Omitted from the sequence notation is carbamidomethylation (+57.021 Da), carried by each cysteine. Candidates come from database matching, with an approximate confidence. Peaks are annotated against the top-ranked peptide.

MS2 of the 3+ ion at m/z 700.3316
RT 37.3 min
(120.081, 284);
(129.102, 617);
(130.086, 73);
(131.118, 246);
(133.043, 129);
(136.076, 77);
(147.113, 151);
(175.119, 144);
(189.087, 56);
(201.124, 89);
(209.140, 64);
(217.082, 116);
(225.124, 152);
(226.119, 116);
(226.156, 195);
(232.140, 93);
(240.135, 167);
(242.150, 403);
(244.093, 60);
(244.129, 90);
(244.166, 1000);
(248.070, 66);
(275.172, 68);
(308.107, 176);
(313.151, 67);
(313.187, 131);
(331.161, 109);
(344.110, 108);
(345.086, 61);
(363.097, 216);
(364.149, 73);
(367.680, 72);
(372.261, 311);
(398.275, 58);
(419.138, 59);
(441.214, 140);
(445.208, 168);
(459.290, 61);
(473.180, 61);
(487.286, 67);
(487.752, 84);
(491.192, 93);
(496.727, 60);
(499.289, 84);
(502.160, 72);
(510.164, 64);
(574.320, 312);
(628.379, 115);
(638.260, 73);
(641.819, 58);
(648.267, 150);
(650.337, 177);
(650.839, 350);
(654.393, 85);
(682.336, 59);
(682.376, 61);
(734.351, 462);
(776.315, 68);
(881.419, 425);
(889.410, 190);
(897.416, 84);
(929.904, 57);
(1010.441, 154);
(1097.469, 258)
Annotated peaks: {"y1": 147.113, "y2": 244.166, "y3": 372.261, "y4": 487.286, "y5": 574.320, "y6": 734.351, "y6(2+)": 367.680, "y7": 881.419, "y7(2+)": 441.214, "b2": 242.150, "b4": 499.289, "b7": 889.410, "b7(2+)": 445.208, "y1-18": 129.102, "y1-17": 130.086, "y2-18": 226.156, "y8-18(2+)": 496.727, "b2-17": 225.124, "int SE-28": 189.087, "int LS": 201.124, "int SE": 217.082, "int QD": 244.093, "int DK": 244.129, "int CS": 248.070, "int FC": 308.107, "int SDK-18": 313.151, "int SDK": 331.161, "int CSD-18": 345.086, "int CSD": 363.097, "int SEF": 364.149, "int CSDK": 491.192, "int FCSD": 510.164, "imm. F": 120.081, "imm. C(cam)": 133.043}
First choice: LQKEM(+15.99)QDLSEFCSDKPK (confidence 99%)
Elemental formula: C88H143N23O32S2
Calculated mass: 2097.9711 Da
Precursor mass error: +0.9 ppm
Protein match: PAT complex subunit CCDC47 (CCDC47, Q96A33)
Residues: 272-288
Protein's organism: Homo sapiens
Measured neutral mass: 2097.973 Da
Order not fixed by the main ion series: L1-Q2, K3-E4, M5-D7, L8-E10

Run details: In terms of species, the sample is from Homo sapiens. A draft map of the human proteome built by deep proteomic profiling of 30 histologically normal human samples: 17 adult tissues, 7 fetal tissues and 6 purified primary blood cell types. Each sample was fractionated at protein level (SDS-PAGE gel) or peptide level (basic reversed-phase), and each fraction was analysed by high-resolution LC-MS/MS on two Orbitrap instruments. Digestion of the proteins employed trypsin. Fragmentation = HCD.